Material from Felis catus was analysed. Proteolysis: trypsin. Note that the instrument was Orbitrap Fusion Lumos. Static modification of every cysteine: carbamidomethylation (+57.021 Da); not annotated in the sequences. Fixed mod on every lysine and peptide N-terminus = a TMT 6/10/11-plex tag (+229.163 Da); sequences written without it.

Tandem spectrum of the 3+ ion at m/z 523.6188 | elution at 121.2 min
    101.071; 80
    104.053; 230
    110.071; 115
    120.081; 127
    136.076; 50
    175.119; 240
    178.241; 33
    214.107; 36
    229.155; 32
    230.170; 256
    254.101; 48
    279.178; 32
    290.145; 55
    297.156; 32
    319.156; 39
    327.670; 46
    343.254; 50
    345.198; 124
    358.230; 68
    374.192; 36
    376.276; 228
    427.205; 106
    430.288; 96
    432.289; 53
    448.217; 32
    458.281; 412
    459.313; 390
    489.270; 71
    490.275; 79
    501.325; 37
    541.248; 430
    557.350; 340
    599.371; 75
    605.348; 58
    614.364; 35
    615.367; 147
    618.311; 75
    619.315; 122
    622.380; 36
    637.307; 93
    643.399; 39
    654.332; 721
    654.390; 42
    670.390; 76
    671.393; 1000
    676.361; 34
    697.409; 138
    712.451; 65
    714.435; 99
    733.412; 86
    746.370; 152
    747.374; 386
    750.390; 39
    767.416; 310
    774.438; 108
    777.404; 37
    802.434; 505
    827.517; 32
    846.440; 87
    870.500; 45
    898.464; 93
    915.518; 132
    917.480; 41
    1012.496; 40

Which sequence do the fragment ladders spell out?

The precursor has m/z 523.6188 and charge 3+, which gives a neutral mass of 1567.835 Da.

y ions in order from the C-terminus, measured from water plus a proton (19.018):
y1 175.119: +156.101 = R
y2 290.145: +115.026 = D
y3 427.205: +137.060 = H
y4 541.248: +114.043 = N
y5 654.332: +113.084 = L/I
y6 767.416: +113.084 = L/I
y7 898.464: +131.048 = M
y8 1012.496: +114.032 = N
Mass difference, last y ion to MH+: 556.35 = a gap, not read here

The b ladder begins at 1.007 (a proton) and is read from the N-terminus:
b1 345.198: +344.191 = D with the terminal +229.16
b2 458.281: +113.083 = L/I
b3 557.350: +99.069 = V
b4 671.393: +114.043 = N
b5 802.434: +131.041 = M
b6 915.518: +113.084 = L/I

Matched peptide: DIVNMLLNHDR. Calculated mass: 1567.834 Da. The ladders do not distinguish L from I.

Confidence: 99%
Ions assigned:
mz,ion
104.053,imm. M
110.071,imm. H
175.119,y1
214.107,y3^2+
230.170,tag ion
290.145,y2
319.156,y5-17^2+
327.670,y5^2+
345.198,b1
427.205,y3
430.288,a2
458.281,b2
541.248,y4
557.350,b3
637.307,y5-17
643.399,a4
654.332,y5
671.393,b4
750.390,y6-17
767.416,y6
774.438,a5
802.434,b5
898.464,y7
915.518,b6
1012.496,y8